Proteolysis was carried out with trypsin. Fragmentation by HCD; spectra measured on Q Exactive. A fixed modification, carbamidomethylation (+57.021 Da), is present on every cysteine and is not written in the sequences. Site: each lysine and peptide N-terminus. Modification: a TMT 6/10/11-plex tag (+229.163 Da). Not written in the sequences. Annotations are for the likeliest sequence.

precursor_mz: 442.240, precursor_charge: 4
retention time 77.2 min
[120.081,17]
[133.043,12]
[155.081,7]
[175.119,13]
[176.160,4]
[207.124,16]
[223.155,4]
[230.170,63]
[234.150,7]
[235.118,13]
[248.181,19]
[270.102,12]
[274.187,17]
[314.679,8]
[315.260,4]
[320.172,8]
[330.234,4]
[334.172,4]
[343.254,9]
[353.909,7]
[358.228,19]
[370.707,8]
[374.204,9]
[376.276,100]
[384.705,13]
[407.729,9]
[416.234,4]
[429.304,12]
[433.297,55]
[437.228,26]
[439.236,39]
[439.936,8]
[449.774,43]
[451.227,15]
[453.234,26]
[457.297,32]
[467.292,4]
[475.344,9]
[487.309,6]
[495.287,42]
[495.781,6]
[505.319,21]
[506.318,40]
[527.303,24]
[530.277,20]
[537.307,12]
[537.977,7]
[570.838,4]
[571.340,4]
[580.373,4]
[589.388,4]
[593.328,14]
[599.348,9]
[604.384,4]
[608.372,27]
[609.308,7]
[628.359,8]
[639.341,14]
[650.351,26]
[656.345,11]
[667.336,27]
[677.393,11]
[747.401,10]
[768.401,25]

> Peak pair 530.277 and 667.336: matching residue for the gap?
The spacing comes out at 137.059. That corresponds to histidine (H), residue mass 137.059.

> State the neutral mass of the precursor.
1764.931 Da. Working: subtract the proton mass 1.00728 from the m/z, then multiply by 4.

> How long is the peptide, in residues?
Residues: 12.

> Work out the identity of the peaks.
120.081 imm. F, 230.170 cleaved tag, 334.172 b4++, 376.276 y1+, 416.234 b2+, 451.227 b6++, 475.344 y2+, 530.277 b3+, 589.388 y4+, 639.341 a4+, 667.336 b4+

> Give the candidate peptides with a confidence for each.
{"GENHPHFEGGVK": 0.95}
Likely also present: QHICHIPGCGK [z=4] - 433.297 y2+, 495.287 b2+, 593.328 y3+, 608.372 b3+, 650.351 y4+, 747.401 y5+, 768.401 b4+